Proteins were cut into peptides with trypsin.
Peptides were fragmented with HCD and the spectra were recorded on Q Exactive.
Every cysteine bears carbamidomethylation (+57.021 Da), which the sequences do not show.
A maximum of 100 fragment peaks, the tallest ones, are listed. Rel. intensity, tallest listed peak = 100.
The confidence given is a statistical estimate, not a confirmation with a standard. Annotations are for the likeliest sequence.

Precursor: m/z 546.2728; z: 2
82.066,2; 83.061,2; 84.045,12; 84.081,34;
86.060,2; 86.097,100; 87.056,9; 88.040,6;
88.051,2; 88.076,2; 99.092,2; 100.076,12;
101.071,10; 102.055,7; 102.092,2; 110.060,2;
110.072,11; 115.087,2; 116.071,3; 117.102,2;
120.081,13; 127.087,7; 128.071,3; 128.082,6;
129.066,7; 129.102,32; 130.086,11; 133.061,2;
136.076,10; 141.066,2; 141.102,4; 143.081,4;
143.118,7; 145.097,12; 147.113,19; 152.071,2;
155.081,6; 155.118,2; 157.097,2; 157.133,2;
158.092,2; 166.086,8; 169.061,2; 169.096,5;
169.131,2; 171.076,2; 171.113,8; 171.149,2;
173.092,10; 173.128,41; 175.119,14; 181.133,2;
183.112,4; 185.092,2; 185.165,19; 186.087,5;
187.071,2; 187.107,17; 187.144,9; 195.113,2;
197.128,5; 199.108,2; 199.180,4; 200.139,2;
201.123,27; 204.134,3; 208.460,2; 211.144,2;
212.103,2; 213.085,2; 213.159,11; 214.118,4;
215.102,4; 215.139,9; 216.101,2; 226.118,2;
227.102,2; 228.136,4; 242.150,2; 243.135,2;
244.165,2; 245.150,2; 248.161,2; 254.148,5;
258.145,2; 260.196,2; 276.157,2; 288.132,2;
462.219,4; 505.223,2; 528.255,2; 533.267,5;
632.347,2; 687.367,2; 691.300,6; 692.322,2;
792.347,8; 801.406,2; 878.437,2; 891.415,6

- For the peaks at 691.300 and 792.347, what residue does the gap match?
  They sit 101.047 apart, and that matches threonine (T) (residue mass 101.048).

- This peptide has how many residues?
  9 residues in total.

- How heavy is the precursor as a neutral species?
  1090.531 Da, calculated as (m/z − 1.00728) × 2.

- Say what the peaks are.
  m/z 84.045: immonium E-18
m/z 84.081: immonium K-17
m/z 86.097: immonium L/I
m/z 87.056: immonium N
m/z 88.040: immonium D
m/z 102.055: immonium E
m/z 129.102: y1-18
m/z 130.086: y1-17
m/z 147.113: y1
m/z 173.128: a2
m/z 183.112: b2-18
m/z 201.123: b2
m/z 505.223: y4
m/z 691.300: y5
m/z 792.347: y6
m/z 891.415: y7

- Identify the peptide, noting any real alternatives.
  SLVTWENDK
Conf.: confident, 99%

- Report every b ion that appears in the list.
  b2.